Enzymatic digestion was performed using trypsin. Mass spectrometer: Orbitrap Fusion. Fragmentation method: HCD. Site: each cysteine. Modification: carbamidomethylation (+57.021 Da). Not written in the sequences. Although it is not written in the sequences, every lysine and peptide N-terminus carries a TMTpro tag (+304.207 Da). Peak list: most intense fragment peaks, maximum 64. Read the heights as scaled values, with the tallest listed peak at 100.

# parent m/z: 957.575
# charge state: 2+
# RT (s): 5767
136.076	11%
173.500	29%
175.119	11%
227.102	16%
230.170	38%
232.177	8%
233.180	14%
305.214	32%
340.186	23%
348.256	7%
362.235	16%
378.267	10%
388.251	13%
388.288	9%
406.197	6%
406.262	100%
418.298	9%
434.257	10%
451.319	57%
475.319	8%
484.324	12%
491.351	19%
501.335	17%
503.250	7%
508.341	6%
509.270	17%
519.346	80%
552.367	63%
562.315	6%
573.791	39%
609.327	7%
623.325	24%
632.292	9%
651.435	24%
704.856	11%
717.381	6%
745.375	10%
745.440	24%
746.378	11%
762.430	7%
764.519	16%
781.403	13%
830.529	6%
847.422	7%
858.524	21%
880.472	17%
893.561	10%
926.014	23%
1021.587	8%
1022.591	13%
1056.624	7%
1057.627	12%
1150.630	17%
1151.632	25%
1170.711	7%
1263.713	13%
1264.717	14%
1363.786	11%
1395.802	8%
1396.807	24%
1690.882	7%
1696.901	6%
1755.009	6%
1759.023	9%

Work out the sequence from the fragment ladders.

Given a precursor m/z of 957.575 and a charge of 2+, the neutral mass equals 1913.135 Da.

y series, C-terminal end first, starting from the mass of water plus a proton (19.018):
y1 451.319: +432.301 = K(+304.21)
y2 552.367: +101.048 = T
y3 651.435: +99.068 = V
y4 764.519: +113.084 = L/I
y5 893.561: +129.042 = E
y6 1056.624: +163.063 = Y
y? 1395.802: +339.178 = residues left unassigned
Gap from the last y ion to MH+: 518.34 = a gap that fits L/I + T, after taking off the terminal +304.21 (order open)

b ions, from the N-terminus, starting at a proton (1.007):
b1 406.262: +405.255 = T with the terminal +304.21
b2 519.346: +113.084 = L/I
b4 745.440: +226.094 = a gap that fits E + P (order open)
b5 858.524: +113.084 = L/I
b6 1021.587: +163.063 = Y
b7 1150.630: +129.043 = E
b8 1263.713: +113.083 = L/I
MH+ - H2O - last b ion: 632.42 = residues left unassigned

The steps fix TL[226.094]LYELVTK, where a mass stands for residues that they leave open. I and L are not distinguished.

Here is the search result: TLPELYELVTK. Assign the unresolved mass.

The gap of 226.094 is PE, calculated 226.095.
Peptide mass: 1913.137 Da (calculated).

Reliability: almost certain, 99%
Peaks accounted for: y_1+ = 451.319, y_2+ = 552.367, y_3+ = 651.435, y_4+ = 764.519, y_5+ = 893.561, y_6+ = 1056.624, y_9+ = 1395.802, b_1+ = 406.262, b_2+ = 519.346, b_4+ = 745.440, b_5+ = 858.524, b_6+ = 1021.587, b_7+ = 1150.630, b_8+ = 1263.713, b_2-H2O+ = 501.335, a_1+ = 378.267, a_2+ = 491.351, a_5+ = 830.529, PE internal = 227.102, LPE internal = 340.186, ELY internal = 406.197, PELY internal = 503.250, PELYE internal = 632.292, PELYEL internal = 745.375, immonium Y = 136.076, tag ion = 305.214, b_8+ M+1 = 1264.717